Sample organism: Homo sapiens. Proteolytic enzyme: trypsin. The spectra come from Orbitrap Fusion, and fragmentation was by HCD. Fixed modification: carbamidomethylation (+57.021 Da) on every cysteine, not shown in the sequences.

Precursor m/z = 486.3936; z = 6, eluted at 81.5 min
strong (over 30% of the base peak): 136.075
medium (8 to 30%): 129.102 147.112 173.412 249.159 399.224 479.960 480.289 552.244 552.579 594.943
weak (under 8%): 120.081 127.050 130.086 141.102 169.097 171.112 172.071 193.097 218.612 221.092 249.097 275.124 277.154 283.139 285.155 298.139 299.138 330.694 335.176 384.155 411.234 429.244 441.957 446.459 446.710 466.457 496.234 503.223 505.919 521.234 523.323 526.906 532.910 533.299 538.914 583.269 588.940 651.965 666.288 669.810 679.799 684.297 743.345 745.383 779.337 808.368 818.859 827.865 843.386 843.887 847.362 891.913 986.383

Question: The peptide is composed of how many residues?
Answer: Length: 25 residues.

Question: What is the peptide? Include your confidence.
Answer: QATYGYYLGNPAEFHDSSDHHTFKK, firm

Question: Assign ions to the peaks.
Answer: F immonium 120.08 | y1-H2O 129.10 | y1-NH3 130.09 | Y immonium 136.08 | internal PA-CO 141.10 | y1 147.11 | internal PA 169.10 | internal LG 171.11 | internal GN 172.07 | internal YG-CO 193.10 | internal YG 221.09 | internal YL-CO 249.16 | internal HH 275.12 | internal YL 277.15 | b3-H2O 283.14 | internal LGN 285.16 | internal PAE 298.14 | y5++ 330.69 | internal YGY 384.16 | y6++ 399.22 | b5-H2O 503.22 | b5 521.23 | y4 523.32 | y13+++ 538.91 | y15+++ 594.94 | y17+++ 651.97 | b6-H2O 666.29 | y11++ 669.81 | b6 684.30 | y12++ 743.35 | y14++ 843.39 | y14++ iso1 843.89 | b7 847.36 | y15++ 891.91

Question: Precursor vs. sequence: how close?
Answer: We calculate m/z 486.3932, so the error is +0.9 ppm.

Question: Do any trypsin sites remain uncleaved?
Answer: The enzyme failed to cut after K24, giving a count of 1.

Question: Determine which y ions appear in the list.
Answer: y1, y4, y5, y6, y11, y12, y13, y14, y15 and y17.

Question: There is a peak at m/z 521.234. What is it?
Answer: The signal at m/z 521.234 corresponds to b5, namely the first 5 residues (QATYG), charge 1+.